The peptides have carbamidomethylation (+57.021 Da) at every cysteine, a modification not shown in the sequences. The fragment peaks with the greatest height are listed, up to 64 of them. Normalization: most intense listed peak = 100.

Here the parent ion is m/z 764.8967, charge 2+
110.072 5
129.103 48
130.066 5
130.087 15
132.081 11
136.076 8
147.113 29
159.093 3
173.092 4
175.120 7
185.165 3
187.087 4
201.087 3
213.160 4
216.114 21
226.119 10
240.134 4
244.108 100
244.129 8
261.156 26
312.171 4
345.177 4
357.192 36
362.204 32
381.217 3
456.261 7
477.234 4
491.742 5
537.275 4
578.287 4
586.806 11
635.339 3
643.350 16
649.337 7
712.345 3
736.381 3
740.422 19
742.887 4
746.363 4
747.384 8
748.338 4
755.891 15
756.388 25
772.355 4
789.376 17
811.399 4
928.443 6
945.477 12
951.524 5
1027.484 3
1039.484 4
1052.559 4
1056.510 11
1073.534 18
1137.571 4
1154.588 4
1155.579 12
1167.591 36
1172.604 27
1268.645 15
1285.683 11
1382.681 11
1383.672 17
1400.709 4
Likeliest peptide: GWIVQRPNTDTNK
Estimated probability: 0.99
PTMs: none
Formula: C66H105N21O21
Calculated monoisotopic mass: 1527.7794 Da
Precursor mass error: -0.4 ppm
From protein: PsbP C-terminal domain-containing protein (Esi_0368_0002, D8LLI1)
Location: 147-159
Species: Ectocarpus siliculosus
Explained peaks: 147.113 y(1), 261.156 y(2), 362.204 y(3), 477.234 y(4), 789.376 y(7), 945.477 y(8), 1073.534 y(9), 537.275 y(9)(2+), 1172.604 y(10), 586.806 y(10)(2+), 1285.683 y(11), 643.350 y(11)(2+), 736.381 y(12)(2+), 244.108 b(2), 357.192 b(3), 456.261 b(4), 740.422 b(6), 951.524 b(8), 1052.559 b(9), 1167.591 b(10), 1268.645 b(11), 1382.681 b(12), 129.103 y(1)-H2O, 130.087 y(1)-NH3, 244.129 y(2)-NH3, 345.177 y(3)-NH3, 772.355 y(7)-NH3, 928.443 y(8)-NH3, 1056.510 y(9)-NH3, 1154.588 y(10)-H2O, 1155.579 y(10)-NH3, 216.114 a(2), 755.891 precursor-H2O(2+), 756.388 precursor-NH3(2+), 185.165 internal-IV-CO, 213.160 internal-IV, 159.093 immonium W, 1383.672 b(12) M+1

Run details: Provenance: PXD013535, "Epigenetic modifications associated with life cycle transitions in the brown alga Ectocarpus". Source organism: Ectocarpus siliculosus. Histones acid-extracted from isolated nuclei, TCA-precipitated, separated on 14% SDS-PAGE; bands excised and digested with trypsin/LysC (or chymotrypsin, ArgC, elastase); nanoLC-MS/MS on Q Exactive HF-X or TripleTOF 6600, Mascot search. The sample: strain: Ec32; material: histones from isolated nuclei; extract: acid-extracted histones, SDS-PAGE gel band, protease digest. enzyme=trypsin. For these measurements the instrument was Q Exactive HF-X and fragmentation was done by HCD.